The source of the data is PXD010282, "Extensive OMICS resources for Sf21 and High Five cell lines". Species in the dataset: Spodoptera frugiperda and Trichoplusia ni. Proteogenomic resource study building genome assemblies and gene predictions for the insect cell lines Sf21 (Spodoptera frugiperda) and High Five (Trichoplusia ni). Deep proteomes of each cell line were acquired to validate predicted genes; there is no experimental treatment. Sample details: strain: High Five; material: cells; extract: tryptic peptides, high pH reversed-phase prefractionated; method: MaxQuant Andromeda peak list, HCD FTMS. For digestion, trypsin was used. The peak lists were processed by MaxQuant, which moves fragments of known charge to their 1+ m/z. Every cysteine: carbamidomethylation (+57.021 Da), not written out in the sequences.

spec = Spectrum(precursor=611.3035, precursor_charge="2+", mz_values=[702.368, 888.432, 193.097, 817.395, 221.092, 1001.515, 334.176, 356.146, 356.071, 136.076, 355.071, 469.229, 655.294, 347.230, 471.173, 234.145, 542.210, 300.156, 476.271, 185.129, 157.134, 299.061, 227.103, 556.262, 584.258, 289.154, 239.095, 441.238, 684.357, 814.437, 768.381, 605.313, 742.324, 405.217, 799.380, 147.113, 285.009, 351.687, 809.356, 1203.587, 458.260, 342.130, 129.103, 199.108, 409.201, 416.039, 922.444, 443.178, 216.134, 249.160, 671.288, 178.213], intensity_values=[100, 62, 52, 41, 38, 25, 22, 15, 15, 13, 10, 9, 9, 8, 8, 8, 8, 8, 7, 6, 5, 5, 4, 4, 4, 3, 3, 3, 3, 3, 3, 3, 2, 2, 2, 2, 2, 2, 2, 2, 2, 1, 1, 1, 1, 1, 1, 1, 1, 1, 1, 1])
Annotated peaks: y1 +K = 147.113, y2 +S = 234.145, y3 +I = 347.230, y4 +E = 476.271, y5 +E = 605.313, y6 +P = 702.368, y6^2 = 351.687, y7 +D = 817.395, y7^2 = 409.201, y8 +A = 888.432, y9 +L = 1001.515, b2 +GY = 221.092, b3 +L = 334.176, b4 +A = 405.217, y1-18 = 129.103, y2-18 = 216.134, y4-18 = 458.260, y6-18 = 684.357, y7-18 = 799.380, a2 = 193.097, int(LA-28) = 157.134, int(LA) = 185.129, int(PE-28) = 199.108, int(PE) = 227.103, int(LAD) = 300.156, int(DPE) = 342.130, int(PEE) = 356.146, int(PEEI) = 469.229, int(DPEE) = 471.173, int(PEEIS) = 556.262, immonium Y = 136.076
Call: GYLADPEEISK, 99%
Mods: none; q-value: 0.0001; Observed mass: 1220.592 Da